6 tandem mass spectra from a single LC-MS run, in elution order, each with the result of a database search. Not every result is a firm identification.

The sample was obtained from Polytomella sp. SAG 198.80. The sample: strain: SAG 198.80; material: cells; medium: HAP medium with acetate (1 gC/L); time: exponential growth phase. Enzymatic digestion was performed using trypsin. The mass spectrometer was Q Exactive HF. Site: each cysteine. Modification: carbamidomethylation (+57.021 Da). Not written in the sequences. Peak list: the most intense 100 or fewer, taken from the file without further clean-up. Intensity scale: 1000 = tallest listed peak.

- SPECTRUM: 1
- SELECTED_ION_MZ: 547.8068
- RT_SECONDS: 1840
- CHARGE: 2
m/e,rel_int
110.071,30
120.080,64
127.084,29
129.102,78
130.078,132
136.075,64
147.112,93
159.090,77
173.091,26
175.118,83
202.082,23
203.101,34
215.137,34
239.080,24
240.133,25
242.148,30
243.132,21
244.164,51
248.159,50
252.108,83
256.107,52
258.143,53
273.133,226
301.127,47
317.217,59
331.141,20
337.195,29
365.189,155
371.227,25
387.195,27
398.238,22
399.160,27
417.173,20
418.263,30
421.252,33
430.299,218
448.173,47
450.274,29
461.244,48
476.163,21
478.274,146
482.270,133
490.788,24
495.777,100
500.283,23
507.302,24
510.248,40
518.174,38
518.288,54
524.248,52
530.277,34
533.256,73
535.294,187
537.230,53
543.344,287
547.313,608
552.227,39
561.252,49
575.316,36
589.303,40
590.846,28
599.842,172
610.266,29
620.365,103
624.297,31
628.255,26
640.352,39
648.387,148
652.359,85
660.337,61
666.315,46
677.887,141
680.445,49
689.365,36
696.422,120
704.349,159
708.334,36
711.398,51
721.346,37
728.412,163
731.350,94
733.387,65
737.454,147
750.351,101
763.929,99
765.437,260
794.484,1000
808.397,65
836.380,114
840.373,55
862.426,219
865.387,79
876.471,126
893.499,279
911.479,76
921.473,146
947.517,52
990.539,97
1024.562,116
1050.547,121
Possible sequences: unidentified

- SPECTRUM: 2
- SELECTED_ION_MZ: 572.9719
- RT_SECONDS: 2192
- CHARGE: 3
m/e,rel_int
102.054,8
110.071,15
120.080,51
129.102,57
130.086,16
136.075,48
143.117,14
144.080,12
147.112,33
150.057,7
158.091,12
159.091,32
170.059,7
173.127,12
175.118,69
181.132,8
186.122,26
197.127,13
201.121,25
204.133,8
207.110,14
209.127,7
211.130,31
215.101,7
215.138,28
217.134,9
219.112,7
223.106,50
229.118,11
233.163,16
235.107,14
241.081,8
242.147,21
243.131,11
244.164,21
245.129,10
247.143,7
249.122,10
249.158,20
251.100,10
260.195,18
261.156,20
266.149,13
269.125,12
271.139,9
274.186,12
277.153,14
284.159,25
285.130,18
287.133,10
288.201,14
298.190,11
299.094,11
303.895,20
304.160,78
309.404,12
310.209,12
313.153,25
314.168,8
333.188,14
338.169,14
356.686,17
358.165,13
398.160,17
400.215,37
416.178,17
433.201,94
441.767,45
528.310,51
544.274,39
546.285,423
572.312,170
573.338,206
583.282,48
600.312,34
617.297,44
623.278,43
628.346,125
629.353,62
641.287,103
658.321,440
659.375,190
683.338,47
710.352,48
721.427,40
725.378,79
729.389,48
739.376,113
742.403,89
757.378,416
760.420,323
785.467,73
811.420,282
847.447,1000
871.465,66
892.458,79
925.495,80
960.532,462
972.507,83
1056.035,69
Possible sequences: none found

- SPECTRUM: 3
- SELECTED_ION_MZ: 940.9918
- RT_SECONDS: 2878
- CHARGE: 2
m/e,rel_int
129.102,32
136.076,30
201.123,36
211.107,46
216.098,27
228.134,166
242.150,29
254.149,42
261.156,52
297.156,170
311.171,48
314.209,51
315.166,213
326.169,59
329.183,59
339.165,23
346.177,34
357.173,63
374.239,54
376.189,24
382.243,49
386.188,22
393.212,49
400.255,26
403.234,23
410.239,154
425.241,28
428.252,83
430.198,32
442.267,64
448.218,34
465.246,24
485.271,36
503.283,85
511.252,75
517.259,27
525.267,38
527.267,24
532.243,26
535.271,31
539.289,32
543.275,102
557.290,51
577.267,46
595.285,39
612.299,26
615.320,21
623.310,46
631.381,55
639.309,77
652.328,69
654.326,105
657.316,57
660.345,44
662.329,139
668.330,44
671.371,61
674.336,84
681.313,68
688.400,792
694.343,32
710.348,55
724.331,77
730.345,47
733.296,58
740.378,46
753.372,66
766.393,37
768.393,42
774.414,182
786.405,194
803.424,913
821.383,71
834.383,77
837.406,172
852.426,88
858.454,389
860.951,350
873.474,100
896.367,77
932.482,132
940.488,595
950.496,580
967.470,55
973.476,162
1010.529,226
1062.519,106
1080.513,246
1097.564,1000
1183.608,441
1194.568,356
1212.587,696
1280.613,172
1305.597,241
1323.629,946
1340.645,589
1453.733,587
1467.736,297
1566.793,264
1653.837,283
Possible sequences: unassigned
Part of the spectrum fits: YSLFDPCKEM(+15.99)AYIPLDPVMQAQGK [z=3] - b4 511.252, y6 662.329, y8 858.454, y9 973.476, y11 1183.608

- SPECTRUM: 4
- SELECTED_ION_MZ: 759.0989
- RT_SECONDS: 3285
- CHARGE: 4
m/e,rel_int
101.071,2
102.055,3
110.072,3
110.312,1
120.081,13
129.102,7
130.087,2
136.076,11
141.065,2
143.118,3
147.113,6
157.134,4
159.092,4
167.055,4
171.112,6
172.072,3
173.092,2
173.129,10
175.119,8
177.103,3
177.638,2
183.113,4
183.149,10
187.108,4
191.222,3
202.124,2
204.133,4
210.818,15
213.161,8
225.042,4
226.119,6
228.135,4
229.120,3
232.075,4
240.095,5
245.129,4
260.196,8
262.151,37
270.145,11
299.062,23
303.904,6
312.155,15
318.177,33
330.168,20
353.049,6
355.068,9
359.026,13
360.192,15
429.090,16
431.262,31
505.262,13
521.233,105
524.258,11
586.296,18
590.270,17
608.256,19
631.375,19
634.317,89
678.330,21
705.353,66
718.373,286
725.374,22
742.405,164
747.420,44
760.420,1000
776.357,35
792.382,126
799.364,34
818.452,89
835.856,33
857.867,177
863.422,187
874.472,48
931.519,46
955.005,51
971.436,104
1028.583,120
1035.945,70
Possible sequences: unassigned

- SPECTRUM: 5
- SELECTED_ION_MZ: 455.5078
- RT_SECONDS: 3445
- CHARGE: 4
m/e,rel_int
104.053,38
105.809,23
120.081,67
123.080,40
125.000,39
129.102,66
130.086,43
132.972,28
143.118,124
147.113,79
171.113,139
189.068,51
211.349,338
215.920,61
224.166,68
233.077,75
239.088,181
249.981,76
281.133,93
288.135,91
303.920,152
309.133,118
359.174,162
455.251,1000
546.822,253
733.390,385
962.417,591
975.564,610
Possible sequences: none found

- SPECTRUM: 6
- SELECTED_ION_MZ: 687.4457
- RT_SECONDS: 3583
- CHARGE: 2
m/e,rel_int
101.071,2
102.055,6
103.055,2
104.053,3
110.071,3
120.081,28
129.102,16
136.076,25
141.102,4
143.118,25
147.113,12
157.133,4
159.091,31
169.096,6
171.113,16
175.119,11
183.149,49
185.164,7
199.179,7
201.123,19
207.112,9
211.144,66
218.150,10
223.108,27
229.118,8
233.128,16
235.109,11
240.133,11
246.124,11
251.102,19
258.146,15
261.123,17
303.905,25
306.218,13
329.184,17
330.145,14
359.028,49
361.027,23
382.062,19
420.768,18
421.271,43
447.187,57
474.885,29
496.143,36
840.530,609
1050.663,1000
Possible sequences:
  LPLPLPSVVALVR - 65%
Annotated peaks:
mz,ion
143.118,VA-CO internal
171.113,VA internal
175.119,y1
183.149,a2
211.144,b2
306.218,b3-H2O
420.768,y8++
840.530,y8
1050.663,y10